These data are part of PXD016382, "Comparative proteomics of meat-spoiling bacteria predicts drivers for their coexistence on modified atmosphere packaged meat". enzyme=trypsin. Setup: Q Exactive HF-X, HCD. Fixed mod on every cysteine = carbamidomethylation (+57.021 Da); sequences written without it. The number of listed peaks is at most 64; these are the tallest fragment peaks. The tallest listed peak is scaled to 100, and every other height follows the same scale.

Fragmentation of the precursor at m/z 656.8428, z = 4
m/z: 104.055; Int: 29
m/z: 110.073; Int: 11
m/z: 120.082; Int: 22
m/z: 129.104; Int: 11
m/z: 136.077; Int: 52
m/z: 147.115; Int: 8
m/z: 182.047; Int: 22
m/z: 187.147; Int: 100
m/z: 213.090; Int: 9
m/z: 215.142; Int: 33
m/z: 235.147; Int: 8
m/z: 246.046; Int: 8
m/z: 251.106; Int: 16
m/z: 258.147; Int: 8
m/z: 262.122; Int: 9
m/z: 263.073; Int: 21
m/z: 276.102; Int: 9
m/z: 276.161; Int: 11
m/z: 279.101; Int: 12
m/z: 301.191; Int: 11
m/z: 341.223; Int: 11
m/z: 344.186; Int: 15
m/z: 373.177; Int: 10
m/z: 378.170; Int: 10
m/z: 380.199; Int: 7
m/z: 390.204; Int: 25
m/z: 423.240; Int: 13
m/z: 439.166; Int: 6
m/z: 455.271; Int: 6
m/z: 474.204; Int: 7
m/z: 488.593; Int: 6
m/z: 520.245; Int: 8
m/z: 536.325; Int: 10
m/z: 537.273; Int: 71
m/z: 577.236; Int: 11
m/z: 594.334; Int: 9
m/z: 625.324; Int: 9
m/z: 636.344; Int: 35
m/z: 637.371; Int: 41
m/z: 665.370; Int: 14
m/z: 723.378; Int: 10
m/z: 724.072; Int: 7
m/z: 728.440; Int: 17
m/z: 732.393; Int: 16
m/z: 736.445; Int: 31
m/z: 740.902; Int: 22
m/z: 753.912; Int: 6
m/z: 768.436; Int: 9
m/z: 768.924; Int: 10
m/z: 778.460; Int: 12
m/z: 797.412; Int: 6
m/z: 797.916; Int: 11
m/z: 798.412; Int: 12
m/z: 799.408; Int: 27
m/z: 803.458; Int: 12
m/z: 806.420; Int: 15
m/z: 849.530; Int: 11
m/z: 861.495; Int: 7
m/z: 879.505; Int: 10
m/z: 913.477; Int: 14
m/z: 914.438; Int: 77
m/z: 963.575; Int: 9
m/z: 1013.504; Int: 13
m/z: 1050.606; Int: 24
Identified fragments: 104.055 = M immonium, 110.073 = H immonium, 120.082 = F immonium, 129.104 = y1-H2O, 136.077 = Y immonium, 147.115 = y1, 187.147 = a2, 213.090 = internal-PD, 215.142 = b2, 251.106 = internal-DY-CO, 258.147 = y2-H2O, 262.122 = internal-FN, 276.161 = y2, 279.101 = internal-DY, 344.186 = b3, 373.177 = y3-NH3, 378.170 = internal-VDY, 380.199 = internal-ELH, 390.204 = y3, 423.240 = internal-HALT, 474.204 = internal-PDFN, 520.245 = y4-NH3, 537.273 = y4, 594.334 = b5, 636.344 = y5, 637.371 = a6, 665.370 = b6, 732.393 = b13-NH3++, 740.902 = b13++, 778.460 = b7, 797.412 = b14-H2O++, 797.916 = b14-NH3++, 798.412 = b14-NH3++ M+1, 799.408 = y6, 806.420 = b14++, 861.495 = b8-H2O, 879.505 = b8, 913.477 = b16++, 914.438 = y7, 1013.504 = y8
Ranking:
1. TIELHALTKPDFNMVDYVFNEK | 50%
2. TIEIHALTKPDFNMVDYVFNEK | 50%